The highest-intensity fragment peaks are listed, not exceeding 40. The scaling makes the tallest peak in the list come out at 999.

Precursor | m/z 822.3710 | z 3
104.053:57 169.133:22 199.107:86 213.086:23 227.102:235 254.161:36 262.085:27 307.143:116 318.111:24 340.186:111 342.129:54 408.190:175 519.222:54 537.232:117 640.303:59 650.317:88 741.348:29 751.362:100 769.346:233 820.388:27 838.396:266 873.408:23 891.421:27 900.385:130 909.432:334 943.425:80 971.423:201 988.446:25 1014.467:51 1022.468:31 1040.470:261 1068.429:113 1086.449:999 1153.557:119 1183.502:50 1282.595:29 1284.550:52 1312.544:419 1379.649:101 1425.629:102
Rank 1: RPGEAEEMADPELMASTLETC(cam)K
Confidence: 99%
Other possibilities: none
Formula: C100H165N27O39S3
Theoretical neutral mass: 2464.0920 Da
Observed mass: 2464.091 Da
Peaks accounted for: 1086.449: b10; 1312.544: b12; 909.432: y8; 838.396: y7; 1040.470: y9; 227.102: internal-PE; 769.346: b7; 971.423: b9; 408.190: y3; 900.385: b8; 1153.557: y10; 537.232: y4; 307.143: y2; 1068.429: b10-H2O; 340.186: internal-PEL; 1425.629: b13; 1379.649: y12; 751.362: y6; 650.317: y5; 199.107: internal-PE-CO; 943.425: a9; 640.303: b6; 104.053: imm(M); 519.222: y4-H2O; 342.129: internal-DPE; 1284.550: a12; 1183.502: b11; 254.161: b2; 1022.468: y9-H2O; 741.348: a7; 1282.595: y11; 262.085: internal-TC(cam); 891.421: y8-H2O; 820.388: y7-H2O; 318.111: internal-MAD; 213.086: internal-DP

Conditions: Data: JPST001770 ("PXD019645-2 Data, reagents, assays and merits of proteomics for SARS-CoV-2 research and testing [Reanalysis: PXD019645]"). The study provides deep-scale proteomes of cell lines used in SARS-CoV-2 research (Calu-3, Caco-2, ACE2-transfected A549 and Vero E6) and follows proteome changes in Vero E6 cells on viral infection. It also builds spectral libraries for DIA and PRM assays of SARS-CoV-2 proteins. For digestion, trypsin was used. The mass spectrometer used for acquisition was Orbitrap Fusion Lumos.